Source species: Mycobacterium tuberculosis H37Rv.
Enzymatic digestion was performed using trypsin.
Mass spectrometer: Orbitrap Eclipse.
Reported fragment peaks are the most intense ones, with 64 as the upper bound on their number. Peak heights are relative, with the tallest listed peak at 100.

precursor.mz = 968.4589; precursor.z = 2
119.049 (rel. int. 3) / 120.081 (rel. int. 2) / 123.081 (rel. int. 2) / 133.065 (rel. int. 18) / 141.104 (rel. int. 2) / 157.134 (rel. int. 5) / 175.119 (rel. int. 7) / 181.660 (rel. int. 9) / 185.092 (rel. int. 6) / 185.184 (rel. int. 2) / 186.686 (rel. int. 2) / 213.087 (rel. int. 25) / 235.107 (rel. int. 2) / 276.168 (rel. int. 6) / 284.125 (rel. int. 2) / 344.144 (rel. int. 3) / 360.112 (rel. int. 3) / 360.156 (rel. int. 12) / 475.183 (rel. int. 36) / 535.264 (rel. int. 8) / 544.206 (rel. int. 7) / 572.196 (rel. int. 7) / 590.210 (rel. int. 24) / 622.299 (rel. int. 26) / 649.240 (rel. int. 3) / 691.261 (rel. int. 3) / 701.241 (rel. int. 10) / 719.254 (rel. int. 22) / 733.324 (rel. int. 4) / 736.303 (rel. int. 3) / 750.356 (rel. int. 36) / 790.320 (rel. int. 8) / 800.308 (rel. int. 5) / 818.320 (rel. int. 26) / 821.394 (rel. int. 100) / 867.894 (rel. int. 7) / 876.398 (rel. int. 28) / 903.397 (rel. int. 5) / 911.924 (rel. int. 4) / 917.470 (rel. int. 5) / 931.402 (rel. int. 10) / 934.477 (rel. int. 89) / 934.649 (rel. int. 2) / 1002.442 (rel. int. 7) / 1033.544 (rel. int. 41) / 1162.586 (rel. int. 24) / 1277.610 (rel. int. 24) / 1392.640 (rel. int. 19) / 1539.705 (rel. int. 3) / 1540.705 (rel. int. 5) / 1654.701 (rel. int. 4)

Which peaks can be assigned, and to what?
821.394 y7
934.477 y8
1033.544 y9
475.183 internal PDFD
750.356 y6
876.398 y15²⁺
622.299 y5
213.087 internal PD
1277.610 y11
1162.586 y10
590.210 internal PDFDD
719.254 internal PDFDDE
1392.640 y12
360.156 internal PDF
535.264 y4
1002.442 b9
867.894 y15-NH3²⁺
175.119 y1
276.168 y2
185.092 internal PD-CO
903.397 y16-NH3²⁺
157.134 a2
1540.705 y13 M+1
911.924 y16²⁺
733.324 y6-NH3
1539.705 y13
344.144 internal DEV
284.125 internal APD
120.081 Imm-F

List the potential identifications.
LAPDFDDEVIAQSC(cam)VTR
Certainty: almost certain
Close rivals: nothing close

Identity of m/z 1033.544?
That's y9 at m/z 1033.544, in other words the last 9 residues (VIAQSCVTR), charge 1+.

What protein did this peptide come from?
NAD(P) transhydrogenase subunit alpha part 1 (pntAa, P96832), residues 346 to 362.